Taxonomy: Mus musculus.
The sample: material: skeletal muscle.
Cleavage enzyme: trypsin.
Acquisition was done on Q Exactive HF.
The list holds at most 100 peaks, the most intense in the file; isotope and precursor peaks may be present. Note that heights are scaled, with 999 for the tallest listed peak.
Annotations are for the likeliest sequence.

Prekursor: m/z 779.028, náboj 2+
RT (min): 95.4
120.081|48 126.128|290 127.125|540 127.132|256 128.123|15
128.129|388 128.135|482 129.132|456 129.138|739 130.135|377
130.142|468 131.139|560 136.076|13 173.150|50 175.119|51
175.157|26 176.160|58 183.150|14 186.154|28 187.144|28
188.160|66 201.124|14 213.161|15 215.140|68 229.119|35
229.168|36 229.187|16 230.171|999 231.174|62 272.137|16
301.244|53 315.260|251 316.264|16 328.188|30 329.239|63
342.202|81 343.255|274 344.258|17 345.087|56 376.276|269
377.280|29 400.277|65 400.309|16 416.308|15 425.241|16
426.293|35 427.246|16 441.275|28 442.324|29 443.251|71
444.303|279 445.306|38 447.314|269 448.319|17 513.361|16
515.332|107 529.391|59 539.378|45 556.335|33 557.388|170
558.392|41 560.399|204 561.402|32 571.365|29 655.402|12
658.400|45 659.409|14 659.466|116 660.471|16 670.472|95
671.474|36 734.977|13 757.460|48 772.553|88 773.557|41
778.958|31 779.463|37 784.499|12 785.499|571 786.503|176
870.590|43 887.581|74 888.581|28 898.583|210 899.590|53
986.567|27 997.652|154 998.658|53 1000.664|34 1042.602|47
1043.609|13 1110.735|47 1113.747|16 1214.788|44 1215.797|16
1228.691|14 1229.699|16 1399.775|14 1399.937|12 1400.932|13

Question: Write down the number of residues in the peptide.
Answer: The peptide is 10 residues long.

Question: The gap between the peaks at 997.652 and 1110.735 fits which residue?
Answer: Here the gap is 113.083, a match for leucine or isoleucine (L/I) with its residue mass of 113.084.

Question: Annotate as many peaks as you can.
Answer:
| m/z | ion |
|---|---|
| 376.276 | y1 |
| 447.314 | y2 |
| 560.399 | y3 |
| 659.466 | y4 |
| 772.553 | y5 |
| 887.581 | y6 |
| 1000.664 | y7 |
| 1113.747 | y8 |
| 1214.788 | y9 |
| 343.255 | b1 |
| 444.303 | b2 |
| 557.388 | b3 |
| 670.472 | b4 |
| 785.499 | b5 |
| 898.583 | b6 |
| 997.652 | b7 |
| 1110.735 | b8 |
| 426.293 | b2-H2O |
| 539.378 | b3-H2O |
| 315.260 | a1 |
| 416.308 | a2 |
| 529.391 | a3 |
| 870.590 | a6 |
| 187.144 | internal-TL-CO |
| 201.124 | internal-LD-CO |
| 213.161 | internal-IV |
| 215.140 | internal-TL |
| 229.119 | internal-LD |
| 328.188 | internal-DIV |
| 342.202 | internal-LLD |
| 441.275 | internal-LDIV |
| 443.251 | internal-TLLD |
| 230.171 | tag ion |
| 126.128 | reporter |
| 127.125 | reporter |
| 127.132 | reporter |
| 128.123 | reporter |
| 128.129 | reporter |
| 128.135 | reporter |
| 129.132 | reporter |
| 129.138 | reporter |
| 130.135 | reporter |
| 130.142 | reporter |
| 131.139 | reporter |
| 231.174 | tag ion iso1 |
| 316.264 | a1 iso1 |
| 344.258 | b1 iso1 |
| 377.280 | y1 iso1 |
| 445.306 | b2 iso1 |
| 448.319 | y2 iso1 |
| 558.392 | b3 iso1 |
| 561.402 | y3 iso1 |
| 660.471 | y4 iso1 |
| 671.474 | b4 iso1 |
| 773.557 | y5 iso1 |
| 786.503 | b5 iso1 |
| 888.581 | y6 iso1 |
| 899.590 | b6 iso1 |
| 998.658 | b7 iso1 |
| 1215.797 | y9 iso1 |

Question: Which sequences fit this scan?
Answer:
#1 [+229.1629]-ITLLDIVIAK[+229.1629]	99%

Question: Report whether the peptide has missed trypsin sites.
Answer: None present.

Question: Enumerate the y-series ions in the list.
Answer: y1, y2, y3, y4, y5, y6, y7, y8 and y9.